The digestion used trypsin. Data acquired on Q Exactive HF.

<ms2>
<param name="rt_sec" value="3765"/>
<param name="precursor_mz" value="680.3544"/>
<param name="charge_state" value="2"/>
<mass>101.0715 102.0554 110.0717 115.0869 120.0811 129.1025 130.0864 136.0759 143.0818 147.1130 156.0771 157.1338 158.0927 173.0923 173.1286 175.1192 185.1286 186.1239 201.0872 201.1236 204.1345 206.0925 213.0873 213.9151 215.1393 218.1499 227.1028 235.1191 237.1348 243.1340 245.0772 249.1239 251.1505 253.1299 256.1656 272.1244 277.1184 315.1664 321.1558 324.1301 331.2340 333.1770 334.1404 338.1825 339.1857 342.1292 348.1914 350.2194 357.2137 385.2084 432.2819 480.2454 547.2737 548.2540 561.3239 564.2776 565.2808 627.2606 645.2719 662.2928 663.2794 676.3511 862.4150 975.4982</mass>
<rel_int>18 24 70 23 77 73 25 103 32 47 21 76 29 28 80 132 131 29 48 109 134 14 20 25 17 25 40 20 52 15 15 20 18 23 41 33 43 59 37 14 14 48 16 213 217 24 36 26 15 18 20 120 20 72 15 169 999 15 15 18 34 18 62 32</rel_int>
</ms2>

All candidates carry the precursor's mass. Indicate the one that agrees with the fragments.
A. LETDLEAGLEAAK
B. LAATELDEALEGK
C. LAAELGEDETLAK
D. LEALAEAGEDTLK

Result: C, LAAELGEDETLAK.

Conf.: confident, 99%
Peak labels: 147.1130 is y_1+, 218.1499 is y_2+, 331.2340 is y_3+, 432.2819 is y_4+, 561.3239 is y_5+, 676.3511 is y_6+, 862.4150 is y_8+, 975.4982 is y_9+, 185.1286 is b_2+, 256.1656 is b_3+, 385.2084 is b_4+, 129.1025 is y_1-H2O+, 130.0864 is y_1-NH3+, 201.1236 is y_2-NH3+, 157.1338 is a_2+, 357.2137 is a_4+, 102.0554 is imm. E